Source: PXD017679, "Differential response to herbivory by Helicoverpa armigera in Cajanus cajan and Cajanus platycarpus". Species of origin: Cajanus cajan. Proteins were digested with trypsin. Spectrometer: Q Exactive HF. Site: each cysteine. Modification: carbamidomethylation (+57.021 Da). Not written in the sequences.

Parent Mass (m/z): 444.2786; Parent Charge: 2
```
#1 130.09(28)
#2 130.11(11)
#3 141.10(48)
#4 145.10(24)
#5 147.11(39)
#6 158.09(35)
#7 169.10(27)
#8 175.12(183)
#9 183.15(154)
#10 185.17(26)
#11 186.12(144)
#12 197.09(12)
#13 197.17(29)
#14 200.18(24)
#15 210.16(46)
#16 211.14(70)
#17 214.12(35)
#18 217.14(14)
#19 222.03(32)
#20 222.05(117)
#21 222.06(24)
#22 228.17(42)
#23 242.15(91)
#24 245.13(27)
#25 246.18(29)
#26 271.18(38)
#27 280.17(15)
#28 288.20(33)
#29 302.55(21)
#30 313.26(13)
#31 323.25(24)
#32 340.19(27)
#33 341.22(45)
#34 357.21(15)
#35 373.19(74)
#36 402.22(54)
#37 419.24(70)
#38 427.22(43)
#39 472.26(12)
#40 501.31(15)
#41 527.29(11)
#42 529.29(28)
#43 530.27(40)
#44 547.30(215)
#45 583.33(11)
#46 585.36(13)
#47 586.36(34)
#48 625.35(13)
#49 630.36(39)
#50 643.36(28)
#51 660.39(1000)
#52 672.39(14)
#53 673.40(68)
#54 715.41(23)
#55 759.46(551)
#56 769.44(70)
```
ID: KVLQMLR [99%]
Modified residues: none; Elemental formula: C39H74N12O9S; Precursor error: +0.5 ppm; Intensity explained: 70%; Backbone bonds with an ion: 6 of 6; Stretches of unproven order: none
Ion assignments:
660.39  y5+
759.46  y6+
547.30  y4+
175.12  y1+
242.15  internal-LQ
373.19  internal-LQM
211.14  b2-NH3+
419.24  y3+
402.22  y3-NH3+
210.16  b2-H2O+
341.22  internal-VLQ
228.17  b2+
530.27  y4-NH3+
271.18  y2-NH3+
158.09  y1-NH3+
288.20  y2+
643.36  y5-NH3+
529.29  y4-H2O+
245.13  internal-ML
200.18  a2+
323.25  b3-H2O+
217.14  internal-ML-CO
313.26  a3+
472.26  internal-VLQM
583.33  b5-NH3+